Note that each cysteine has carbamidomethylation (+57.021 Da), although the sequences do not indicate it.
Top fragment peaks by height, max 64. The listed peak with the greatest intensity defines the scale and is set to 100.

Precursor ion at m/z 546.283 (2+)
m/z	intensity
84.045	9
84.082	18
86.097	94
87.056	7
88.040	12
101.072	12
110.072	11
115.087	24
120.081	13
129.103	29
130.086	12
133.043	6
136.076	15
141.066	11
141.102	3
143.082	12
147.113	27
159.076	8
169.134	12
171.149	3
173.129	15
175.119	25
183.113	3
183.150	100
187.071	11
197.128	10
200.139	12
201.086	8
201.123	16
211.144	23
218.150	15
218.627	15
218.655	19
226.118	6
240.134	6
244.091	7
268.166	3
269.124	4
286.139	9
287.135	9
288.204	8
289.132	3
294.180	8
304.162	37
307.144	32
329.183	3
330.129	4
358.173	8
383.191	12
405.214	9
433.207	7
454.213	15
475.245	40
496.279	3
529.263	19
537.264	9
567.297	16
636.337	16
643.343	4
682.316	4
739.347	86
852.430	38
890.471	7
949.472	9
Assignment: AAPIGDLFCK
Assignment confidence: 0.99
Chemical formula: C49H78N12O14S
Protein match: Succinate-semialdehyde dehydrogenase (Ssadh, Q9VBP6)
Protein positions: 235-244
Stretches of unproven order: G5-D6
Peaks accounted for:
84.045	9	n/a
84.082	18	Imm-K-NH3
86.097	94	Imm-L/I
87.056	7	n/a
88.040	12	Imm-D
101.072	12	n/a
110.072	11	n/a
115.087	24	a2
120.081	13	Imm-F
129.103	29	y1-H2O
130.086	12	y1-NH3
133.043	6	Imm-C(cam)
136.076	15	n/a
141.066	11	n/a
141.102	3	n/a
143.082	12	b2
147.113	27	y1
159.076	8	n/a
169.134	12	n/a
171.149	3	n/a
173.129	15	n/a
175.119	25	n/a
183.113	3	n/a
183.150	100	internal PI-CO
187.071	11	n/a
197.128	10	n/a
200.139	12	n/a
201.086	8	n/a
201.123	16	n/a
211.144	23	internal PI
218.150	15	n/a
218.627	15	n/a
218.655	19	n/a
226.118	6	n/a
240.134	6	b3
244.091	7	n/a
268.166	3	internal PIG
269.124	4	n/a
286.139	9	internal IGD
287.135	9	n/a
288.204	8	n/a
289.132	3	y2-H2O
294.180	8	n/a
304.162	37	n/a
307.144	32	y2
329.183	3	n/a
330.129	4	n/a
358.173	8	n/a
383.191	12	internal PIGD
405.214	9	n/a
433.207	7	internal GDLF
454.213	15	y3
475.245	40	y8^2
496.279	3	internal PIGDL
529.263	19	n/a
537.264	9	n/a
567.297	16	y4
636.337	16	n/a
643.343	4	internal PIGDLF
682.316	4	n/a
739.347	86	y6
852.430	38	y7
890.471	7	n/a
949.472	9	n/a

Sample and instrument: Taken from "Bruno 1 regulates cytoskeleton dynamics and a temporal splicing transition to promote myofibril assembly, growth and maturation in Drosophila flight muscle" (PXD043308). Derived from Drosophila melanogaster. Cleaved with trypsin. The fragmentation method was HCD, and the measurements were made on Q Exactive HF.